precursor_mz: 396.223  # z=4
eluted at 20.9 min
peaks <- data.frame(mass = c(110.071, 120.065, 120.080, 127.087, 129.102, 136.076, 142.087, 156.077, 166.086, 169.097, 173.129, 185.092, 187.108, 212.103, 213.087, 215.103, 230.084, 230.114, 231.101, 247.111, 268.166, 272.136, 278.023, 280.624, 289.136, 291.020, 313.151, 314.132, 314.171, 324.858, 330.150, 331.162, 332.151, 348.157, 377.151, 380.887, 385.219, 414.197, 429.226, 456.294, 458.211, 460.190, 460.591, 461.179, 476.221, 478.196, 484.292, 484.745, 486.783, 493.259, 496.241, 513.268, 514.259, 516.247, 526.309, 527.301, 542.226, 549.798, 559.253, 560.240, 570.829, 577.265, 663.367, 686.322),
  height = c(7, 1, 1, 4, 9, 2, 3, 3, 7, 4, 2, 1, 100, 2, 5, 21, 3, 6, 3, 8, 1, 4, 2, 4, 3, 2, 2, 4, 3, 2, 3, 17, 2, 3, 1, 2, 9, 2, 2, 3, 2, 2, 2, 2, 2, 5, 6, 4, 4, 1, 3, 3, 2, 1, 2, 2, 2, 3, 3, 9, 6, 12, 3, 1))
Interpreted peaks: 156.077 is y1 +H; 526.309 is y4 +TRL; 663.367 is y5 +H; 429.226 is y7++ +GH; 493.259 is y8++ +Q; 549.798 is y9++ +L; 272.136 is b2 +RD; 385.219 is b3 +L; 484.292 is b4 +V; 484.745 is y8-NH3++; 456.294 is a4; 110.071 is imm H
Putative peptide: RDLVLQGHHTRLH, probability 0.90
PTMs: none
Molecular formula: C68H112N26O18
Theoretical neutral mass: 1580.8648 Da
Backbone bonds with an ion: 8 of 12
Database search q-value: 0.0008
Organism: Homo sapiens
Observed mass: 1580.863 Da

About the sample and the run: Species listed for the study: Escherichia coli and Homo sapiens. Sample details: strain: A549; material: cells. No digest: the peptides were measured without adding a protease. Mass spectrometer Orbitrap Exploris 480, fragmentation HCD.